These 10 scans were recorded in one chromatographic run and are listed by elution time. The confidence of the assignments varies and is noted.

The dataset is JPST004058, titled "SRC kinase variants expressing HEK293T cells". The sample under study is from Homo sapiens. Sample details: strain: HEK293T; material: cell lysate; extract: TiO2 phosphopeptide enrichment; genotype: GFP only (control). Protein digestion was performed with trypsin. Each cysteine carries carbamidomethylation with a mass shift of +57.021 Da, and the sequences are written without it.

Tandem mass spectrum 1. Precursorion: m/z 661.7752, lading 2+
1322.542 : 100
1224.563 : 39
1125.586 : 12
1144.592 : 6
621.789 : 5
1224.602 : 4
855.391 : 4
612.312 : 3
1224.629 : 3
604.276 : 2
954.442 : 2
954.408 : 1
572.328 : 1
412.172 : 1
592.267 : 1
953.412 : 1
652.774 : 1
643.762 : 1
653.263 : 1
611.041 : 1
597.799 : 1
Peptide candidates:
1) SRGS[+79.9663]PRYS[+79.9663]PR [0.20]
2) S[+79.9663]RGSPRYS[+79.9663]PR [0.15]
3) SRGS[+79.9663]PRY[+79.9663]SPR [0.10]
4) S[+79.9663]RGSPRY[+79.9663]SPR [0.05]
The fragments leave the site open.
Ion assignments (best match): 652.774 -> precursor-H2O^2+; 653.263 -> precursor-NH3^2+; 855.391 -> y6; 953.412 -> b8-H3PO4; 954.408 -> b8-H3PO4 M+1; 1322.542 -> precursor

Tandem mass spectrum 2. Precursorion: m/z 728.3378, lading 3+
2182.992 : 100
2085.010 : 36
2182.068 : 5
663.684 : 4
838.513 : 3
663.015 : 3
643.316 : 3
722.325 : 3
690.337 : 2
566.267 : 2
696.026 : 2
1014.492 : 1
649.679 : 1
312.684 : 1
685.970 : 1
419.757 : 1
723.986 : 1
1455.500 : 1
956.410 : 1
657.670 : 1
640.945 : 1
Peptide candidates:
1) RPNKQEES[+79.9663]ES[+79.9663]PVERPLK [0.60]
Ion assignments: 312.684 -> b5^2+; 419.757 -> y7^2+; 722.325 -> precursor-H2O^3+; 838.513 -> y7; 956.410 -> y15-H2O^2+; 2182.992 -> precursor

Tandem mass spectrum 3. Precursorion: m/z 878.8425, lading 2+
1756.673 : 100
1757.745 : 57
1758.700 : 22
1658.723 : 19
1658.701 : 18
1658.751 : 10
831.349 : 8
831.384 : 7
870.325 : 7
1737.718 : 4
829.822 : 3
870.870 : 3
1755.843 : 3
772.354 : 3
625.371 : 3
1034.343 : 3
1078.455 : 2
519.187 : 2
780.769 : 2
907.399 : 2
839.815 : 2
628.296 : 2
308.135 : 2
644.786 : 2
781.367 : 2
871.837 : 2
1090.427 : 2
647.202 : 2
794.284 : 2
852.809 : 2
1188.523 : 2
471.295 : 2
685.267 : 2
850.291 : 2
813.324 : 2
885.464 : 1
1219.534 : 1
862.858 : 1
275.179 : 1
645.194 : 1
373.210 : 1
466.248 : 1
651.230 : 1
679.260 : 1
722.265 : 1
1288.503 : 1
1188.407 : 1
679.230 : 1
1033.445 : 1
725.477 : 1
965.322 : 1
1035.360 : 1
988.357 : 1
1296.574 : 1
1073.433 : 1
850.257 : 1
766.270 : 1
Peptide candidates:
1) T[+79.9663]HSLCNGDS[+79.9663]PGPVQK [0.45]
2) THS[+79.9663]LCNGDS[+79.9663]PGPVQK [0.45]
The fragments leave the site open.
Ion assignments (best match): 308.135 -> b3-H3PO4; 471.295 -> y4; 519.187 -> b4; 625.371 -> y6; 651.230 -> a5; 679.230 -> b5; 850.291 -> b7; 870.325 -> precursor-NH3^2+; 907.399 -> y8; 965.322 -> b8; 1034.343 -> b9-H3PO4; 1078.455 -> y10; 1188.407 -> b11-H3PO4; 1756.673 -> precursor

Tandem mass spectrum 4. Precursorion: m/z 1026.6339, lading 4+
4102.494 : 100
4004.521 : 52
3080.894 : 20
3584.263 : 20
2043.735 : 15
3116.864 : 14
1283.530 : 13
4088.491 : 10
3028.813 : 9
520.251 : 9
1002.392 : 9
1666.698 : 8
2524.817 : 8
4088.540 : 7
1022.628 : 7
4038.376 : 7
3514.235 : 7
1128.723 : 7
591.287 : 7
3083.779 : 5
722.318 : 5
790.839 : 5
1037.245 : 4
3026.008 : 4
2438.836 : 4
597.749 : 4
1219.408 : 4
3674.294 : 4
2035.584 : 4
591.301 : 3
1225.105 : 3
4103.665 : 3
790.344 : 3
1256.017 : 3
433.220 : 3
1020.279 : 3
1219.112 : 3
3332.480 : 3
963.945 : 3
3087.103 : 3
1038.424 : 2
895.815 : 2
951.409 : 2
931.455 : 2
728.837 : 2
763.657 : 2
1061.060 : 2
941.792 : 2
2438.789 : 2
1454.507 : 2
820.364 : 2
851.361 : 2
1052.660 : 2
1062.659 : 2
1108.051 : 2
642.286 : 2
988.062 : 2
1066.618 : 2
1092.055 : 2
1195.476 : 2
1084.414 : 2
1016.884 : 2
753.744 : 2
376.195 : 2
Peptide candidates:
1) HNSDAHSTTSSASPAQSPCY[+79.9663]SNQSDDGS[+79.9663]DTEMASGSNR [0.15]
2) HNSDAHSTTSSASPAQSPCYSNQS[+79.9663]DDGS[+79.9663]DTEMASGSNR [0.10]
3) HNSDAHSTTSSASPAQSPCY[+79.9663]SNQSDDGSDT[+79.9663]EMASGSNR [0.10]
4) HNSDAHSTTSSASPAQSPCYS[+79.9663]NQSDDGS[+79.9663]DTEMASGSNR [0.10]
The fragments leave the site open.
Ion assignments (best match): 376.195 -> y3; 433.220 -> y4; 520.251 -> y5; 591.287 -> y6; 722.318 -> y7; 790.344 -> b16^2+; 790.839 -> b16^2+ M+1; 851.361 -> y8; 951.409 -> b9; 1038.424 -> b10; 1219.408 -> y21^2+; 1283.530 -> b13; 1454.507 -> y26^2+; 1666.698 -> b17; 2524.817 -> y22; 3584.263 -> b33

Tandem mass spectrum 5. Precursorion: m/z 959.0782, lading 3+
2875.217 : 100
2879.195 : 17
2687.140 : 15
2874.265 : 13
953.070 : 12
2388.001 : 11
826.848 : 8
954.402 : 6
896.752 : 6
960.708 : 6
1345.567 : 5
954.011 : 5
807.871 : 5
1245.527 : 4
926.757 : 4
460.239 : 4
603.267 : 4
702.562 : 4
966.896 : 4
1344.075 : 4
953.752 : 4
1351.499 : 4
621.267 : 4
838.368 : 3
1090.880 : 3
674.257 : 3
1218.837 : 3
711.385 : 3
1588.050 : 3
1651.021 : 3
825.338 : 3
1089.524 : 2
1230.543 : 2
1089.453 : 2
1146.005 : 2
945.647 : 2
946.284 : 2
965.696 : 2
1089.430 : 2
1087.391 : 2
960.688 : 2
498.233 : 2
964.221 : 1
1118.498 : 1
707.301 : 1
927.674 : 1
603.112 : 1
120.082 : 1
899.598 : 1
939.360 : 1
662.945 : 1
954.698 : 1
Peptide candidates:
1) TSPTTPEASATNS[+79.9663]PCTSKPAT[+79.9663]PAPSEK [0.25]
2) TSPTTPEASATNSPCTS[+79.9663]KPAT[+79.9663]PAPSEK [0.10]
3) TSPTTPEASATNS[+79.9663]PCTS[+79.9663]KPATPAPSEK [0.05]
The fragments leave the site open.
Ion assignments (best match): 460.239 -> y4; 953.070 -> precursor-H2O^3+; 966.896 -> y17^2+; 1344.075 -> y25^2+; 2388.001 -> y22; 2687.140 -> y25; 2875.217 -> precursor

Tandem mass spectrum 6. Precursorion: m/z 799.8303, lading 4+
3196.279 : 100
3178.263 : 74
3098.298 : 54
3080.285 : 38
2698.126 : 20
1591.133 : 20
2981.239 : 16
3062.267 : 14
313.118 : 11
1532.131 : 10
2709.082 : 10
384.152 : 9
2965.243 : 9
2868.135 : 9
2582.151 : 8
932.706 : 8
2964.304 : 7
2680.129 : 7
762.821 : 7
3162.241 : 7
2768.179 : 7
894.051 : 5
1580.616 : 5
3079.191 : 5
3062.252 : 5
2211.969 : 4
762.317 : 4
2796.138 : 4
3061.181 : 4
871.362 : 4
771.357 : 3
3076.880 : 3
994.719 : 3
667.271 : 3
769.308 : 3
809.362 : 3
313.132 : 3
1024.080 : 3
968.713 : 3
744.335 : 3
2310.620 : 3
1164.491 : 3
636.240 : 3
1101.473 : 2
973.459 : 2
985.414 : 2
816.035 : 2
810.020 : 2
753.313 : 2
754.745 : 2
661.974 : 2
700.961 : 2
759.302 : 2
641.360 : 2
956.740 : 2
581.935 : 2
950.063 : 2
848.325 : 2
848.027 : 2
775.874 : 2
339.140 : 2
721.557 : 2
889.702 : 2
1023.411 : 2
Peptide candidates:
1) QSNASS[+79.9663]DVEVEEKETSVSKEDT[+79.9663]DHEEK [0.10]
2) QSNASS[+79.9663]DVEVEEKETSVS[+79.9663]KEDTDHEEK [0.10]
3) QSNAS[+79.9663]SDVEVEEKETSVSKEDT[+79.9663]DHEEK [0.10]
4) QSNAS[+79.9663]SDVEVEEKETSVS[+79.9663]KEDTDHEEK [0.05]
The fragments leave the site open.
Ion assignments (best match): 313.118 -> b3-NH3; 384.152 -> b4-NH3; 848.027 -> y21^3+; 932.706 -> y23^3+; 985.414 -> b18-NH3^2+; 1023.411 -> y26^3+; 1164.491 -> y19^2+; 2698.126 -> y23-H3PO4; 2709.082 -> y22; 2796.138 -> y23; 3196.279 -> precursor

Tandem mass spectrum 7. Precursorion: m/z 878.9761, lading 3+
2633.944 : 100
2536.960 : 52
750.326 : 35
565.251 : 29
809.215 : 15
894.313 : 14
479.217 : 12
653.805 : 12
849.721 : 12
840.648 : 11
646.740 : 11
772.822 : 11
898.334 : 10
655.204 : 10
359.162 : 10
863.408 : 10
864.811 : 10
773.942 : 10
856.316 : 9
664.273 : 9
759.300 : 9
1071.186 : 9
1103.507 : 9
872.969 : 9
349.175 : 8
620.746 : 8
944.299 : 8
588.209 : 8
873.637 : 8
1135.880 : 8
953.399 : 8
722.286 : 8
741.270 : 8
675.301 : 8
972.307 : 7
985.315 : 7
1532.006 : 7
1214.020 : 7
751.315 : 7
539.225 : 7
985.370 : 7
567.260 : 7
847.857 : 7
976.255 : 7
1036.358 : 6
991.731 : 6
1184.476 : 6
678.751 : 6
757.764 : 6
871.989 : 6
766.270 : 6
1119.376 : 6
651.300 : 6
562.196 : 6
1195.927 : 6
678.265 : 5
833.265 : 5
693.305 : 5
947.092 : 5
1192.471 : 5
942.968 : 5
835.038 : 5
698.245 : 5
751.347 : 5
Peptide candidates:
1) ERDS[+79.9663]ELS[+79.9663]DTDSGCCLGQSESDK [0.30]
2) ERDSELS[+79.9663]DTDS[+79.9663]GCCLGQSESDK [0.15]
3) ERDS[+79.9663]ELSDTDS[+79.9663]GCCLGQSESDK [0.15]
4) ERDS[+79.9663]ELSDT[+79.9663]DSGCCLGQSESDK [0.10]
The fragments leave the site open.
Ion assignments (best match): 349.175 -> y3; 565.251 -> y5; 620.746 -> y11^2+; 664.273 -> y12^2+; 675.301 -> y6-H2O; 693.305 -> y6; 750.326 -> y7; 757.764 -> b13-H3PO4^2+; 863.408 -> y8; 872.969 -> precursor-H2O^3+; 894.313 -> b15-H3PO4^2+; 1195.927 -> b21-H3PO4^2+

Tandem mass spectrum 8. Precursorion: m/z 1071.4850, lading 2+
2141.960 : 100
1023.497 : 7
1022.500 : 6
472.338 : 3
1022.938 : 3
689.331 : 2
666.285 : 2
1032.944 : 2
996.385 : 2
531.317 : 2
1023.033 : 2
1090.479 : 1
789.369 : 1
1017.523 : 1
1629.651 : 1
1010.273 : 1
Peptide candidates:
1) KELS[+79.9663]QNTDESGLNDEAIAK [0.55]
Ion assignments: 531.317 -> y5; 666.285 -> b5; 996.385 -> b8; 1017.523 -> y10; 1022.500 -> precursor-H3PO4^2+; 2141.960 -> precursor

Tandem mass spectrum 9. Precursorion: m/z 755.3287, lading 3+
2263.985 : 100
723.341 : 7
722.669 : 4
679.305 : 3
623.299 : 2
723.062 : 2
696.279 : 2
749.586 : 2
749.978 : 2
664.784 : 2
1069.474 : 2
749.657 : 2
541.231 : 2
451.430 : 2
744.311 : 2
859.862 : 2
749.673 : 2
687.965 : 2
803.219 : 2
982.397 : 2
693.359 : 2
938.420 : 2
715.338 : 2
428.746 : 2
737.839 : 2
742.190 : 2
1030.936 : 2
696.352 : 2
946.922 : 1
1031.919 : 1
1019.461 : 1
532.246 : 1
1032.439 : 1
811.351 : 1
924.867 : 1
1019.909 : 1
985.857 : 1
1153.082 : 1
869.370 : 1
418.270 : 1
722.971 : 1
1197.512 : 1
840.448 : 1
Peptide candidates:
1) KPYRIES[+79.9663]DEEEDFENVGK [0.65]
2) KPY[+79.9663]RIESDEEEDFENVGK [0.25]
The fragments leave the site open.
Ion assignments (best match): 428.746 -> b7-H3PO4^2+; 693.359 -> y6; 722.669 -> precursor-H3PO4^3+; 749.657 -> precursor-NH3^3+; 811.351 -> y14-H3PO4^2+; 859.862 -> b13^2+; 1019.461 -> y17-H3PO4^2+; 1019.909 -> y16^2+; 1030.936 -> b16^2+; 1069.474 -> b8; 2263.985 -> precursor

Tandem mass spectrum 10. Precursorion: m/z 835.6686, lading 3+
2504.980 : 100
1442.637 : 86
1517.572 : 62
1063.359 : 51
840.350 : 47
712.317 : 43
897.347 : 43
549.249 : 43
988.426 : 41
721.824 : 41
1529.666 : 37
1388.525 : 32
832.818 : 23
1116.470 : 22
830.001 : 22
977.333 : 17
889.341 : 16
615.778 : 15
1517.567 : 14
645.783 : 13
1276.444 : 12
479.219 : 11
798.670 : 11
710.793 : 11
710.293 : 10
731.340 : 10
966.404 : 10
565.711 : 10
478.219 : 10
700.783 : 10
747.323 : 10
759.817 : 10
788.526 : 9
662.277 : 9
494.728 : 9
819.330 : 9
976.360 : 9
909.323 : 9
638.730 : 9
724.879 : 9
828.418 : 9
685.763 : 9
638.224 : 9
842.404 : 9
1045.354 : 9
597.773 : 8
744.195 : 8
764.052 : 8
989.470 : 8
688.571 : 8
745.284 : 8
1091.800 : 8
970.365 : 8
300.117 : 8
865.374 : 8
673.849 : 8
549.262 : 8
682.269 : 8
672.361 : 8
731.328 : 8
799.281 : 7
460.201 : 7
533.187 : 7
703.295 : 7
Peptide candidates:
1) KDSEGY[+79.9663]SESPDLEFEYADTDK [0.55]
2) KDSEGYS[+79.9663]ESPDLEFEYADTDK [0.20]
3) KDS[+79.9663]EGYSESPDLEFEYADTDK [0.20]
The fragments leave the site open.
Ion assignments (best match): 300.117 -> int. SPD; 460.201 -> b4; 478.219 -> y4; 549.249 -> y5; 615.778 -> y10^2+; 638.224 -> b11^2+; 638.730 -> b11^2+ M+1; 685.763 -> b12-H2O^2+; 712.317 -> y6; 721.824 -> y12^2+; 731.328 -> int. PDLEFE; 830.001 -> precursor-NH3^3+; 832.818 -> b14^2+; 897.347 -> b15^2+; 970.365 -> b16-NH3^2+; 988.426 -> y8; 1045.354 -> b9-H2O; 1063.359 -> b9; 1388.525 -> b12; 1442.637 -> y12; 1517.567 -> b13; 1529.666 -> y13; 2504.980 -> precursor